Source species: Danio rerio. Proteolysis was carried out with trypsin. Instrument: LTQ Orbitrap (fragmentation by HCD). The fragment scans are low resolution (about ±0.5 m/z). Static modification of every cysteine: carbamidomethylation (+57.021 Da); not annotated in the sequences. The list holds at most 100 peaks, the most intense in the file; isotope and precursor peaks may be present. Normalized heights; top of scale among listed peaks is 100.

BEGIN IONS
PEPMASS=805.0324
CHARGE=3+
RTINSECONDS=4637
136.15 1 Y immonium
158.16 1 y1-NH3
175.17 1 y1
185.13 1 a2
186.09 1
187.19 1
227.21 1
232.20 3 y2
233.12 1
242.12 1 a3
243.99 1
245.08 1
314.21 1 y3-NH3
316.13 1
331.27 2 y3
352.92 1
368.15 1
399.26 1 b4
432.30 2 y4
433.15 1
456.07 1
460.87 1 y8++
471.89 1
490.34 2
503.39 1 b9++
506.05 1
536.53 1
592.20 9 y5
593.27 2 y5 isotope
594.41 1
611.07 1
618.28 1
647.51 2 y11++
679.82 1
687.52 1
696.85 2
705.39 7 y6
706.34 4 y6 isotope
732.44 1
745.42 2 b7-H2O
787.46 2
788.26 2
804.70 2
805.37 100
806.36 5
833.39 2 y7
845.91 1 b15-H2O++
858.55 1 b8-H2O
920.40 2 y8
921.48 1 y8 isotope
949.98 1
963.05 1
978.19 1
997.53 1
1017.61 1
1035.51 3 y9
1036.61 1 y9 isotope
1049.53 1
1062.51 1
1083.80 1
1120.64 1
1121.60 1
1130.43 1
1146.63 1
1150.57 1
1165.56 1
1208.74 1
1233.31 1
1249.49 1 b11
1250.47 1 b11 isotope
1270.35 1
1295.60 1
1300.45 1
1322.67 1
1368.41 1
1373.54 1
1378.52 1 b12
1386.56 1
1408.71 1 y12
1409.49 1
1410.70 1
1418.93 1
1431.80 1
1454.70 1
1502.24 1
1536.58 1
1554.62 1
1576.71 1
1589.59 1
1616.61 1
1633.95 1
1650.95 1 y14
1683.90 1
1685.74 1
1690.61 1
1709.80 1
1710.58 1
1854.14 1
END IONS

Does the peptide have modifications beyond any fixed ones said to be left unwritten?
Negative.

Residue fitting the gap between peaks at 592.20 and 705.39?
The match is leucine or isoleucine (L/I): gap 113.19, residue mass 113.08.

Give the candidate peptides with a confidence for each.
VLGENYSLEDEEDSQICTVGR
Match confidence: 0.99

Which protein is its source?
116 kDa U5 small nuclear ribonucleoprotein component isoform X1 (eftud2, A0AC58IHT3), residues 510 to 530.